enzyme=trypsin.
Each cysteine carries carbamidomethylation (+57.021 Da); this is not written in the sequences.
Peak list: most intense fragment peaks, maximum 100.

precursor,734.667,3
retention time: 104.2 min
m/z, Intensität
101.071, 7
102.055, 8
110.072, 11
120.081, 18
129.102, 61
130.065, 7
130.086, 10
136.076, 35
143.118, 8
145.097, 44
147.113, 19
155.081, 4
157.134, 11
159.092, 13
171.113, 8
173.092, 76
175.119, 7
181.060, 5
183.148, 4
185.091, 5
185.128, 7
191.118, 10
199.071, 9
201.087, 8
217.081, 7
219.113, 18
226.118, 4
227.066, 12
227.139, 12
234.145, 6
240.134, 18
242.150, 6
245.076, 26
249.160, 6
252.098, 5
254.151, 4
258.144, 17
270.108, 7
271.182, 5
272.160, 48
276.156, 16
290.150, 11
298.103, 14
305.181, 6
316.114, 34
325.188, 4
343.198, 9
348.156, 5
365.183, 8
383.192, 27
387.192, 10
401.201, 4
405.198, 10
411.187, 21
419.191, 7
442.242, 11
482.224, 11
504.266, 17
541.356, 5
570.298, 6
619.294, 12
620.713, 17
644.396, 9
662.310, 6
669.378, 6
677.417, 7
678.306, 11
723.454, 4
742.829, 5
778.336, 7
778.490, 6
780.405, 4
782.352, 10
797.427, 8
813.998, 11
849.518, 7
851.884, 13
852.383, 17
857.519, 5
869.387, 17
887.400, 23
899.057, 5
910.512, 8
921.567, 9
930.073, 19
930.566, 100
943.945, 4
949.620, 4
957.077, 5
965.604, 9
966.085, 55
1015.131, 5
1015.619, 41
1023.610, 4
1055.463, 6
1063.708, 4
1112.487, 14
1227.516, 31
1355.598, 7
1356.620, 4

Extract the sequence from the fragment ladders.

Precursor m/z = 734.667, charge = 3+, neutral mass = 2200.979 Da.

The y-ion series, read from the C-terminus, with a start of 19.018 (water plus a proton):
y1 147.113: +128.095 = K
y2 276.156: +129.043 = E
y3 405.198: +129.042 = E
y4 504.266: +99.068 = V
y5 619.294: +115.028 = D
y6 782.352: +163.058 = Y
y7 869.387: +87.035 = S
y8 1055.463: +186.076 = W
y9 1112.487: +57.024 = G
y10 1227.516: +115.029 = a gap consistent with D
y11 1355.598: +128.082 = K
Last y ion to whole peptide (MH+): 846.39 = an open gap

The b ions, taken from the N-terminus, build up from a proton (1.007):
b2 245.076: +244.069 = a gap that may be D + E, or M(+15.99) + P (this step gives no order)
b3 316.114: +71.038 = A

b 316.114 plus y 1355.598 differs from the neutral mass plus two protons by 531.28 = an open gap

Combined: [244.069 Da]A[531.28 Da]K[115.029 Da]GWSYDVEEK. These steps give only the mass of each gap.

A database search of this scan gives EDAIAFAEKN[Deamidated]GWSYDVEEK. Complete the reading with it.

ED weighs 244.070, for the gap of 244.069.
IAFAE weighs 531.269, for the gap of 531.28.
N[Deamidated] weighs 115.027, for the gap of 115.029.
Peptide mass: 2200.980 Da (calculated).

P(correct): 99%
Fragment annotation: a1 at 102.055 | imm(F) at 120.081 | y1-H2O at 129.102 | y1-NH3 at 130.086 | imm(Y) at 136.076 | y1 at 147.113 | imm(W) at 159.092 | a2 at 217.081 | b2-H2O at 227.066 | b2 at 245.076 | y2-H2O at 258.144 | y2 at 276.156 | int AFA at 290.150 | b3-H2O at 298.103 | b3 at 316.114 | int FAE at 348.156 | y3-H2O at 387.192 | y3 at 405.198 | b4-H2O at 411.187 | int AFAE at 419.191 | b5-H2O at 482.224 | y4 at 504.266 | y5 at 619.294 | y11++ at 678.306 | y12++ at 742.829 | y6 at 782.352 | y14++ at 851.884 | y14++ isotope at 852.383 | y7 at 869.387 | y15++ at 887.400 | y16++ at 943.945 | y8 at 1055.463 | y9 at 1112.487 | y10 at 1227.516 | y11 at 1355.598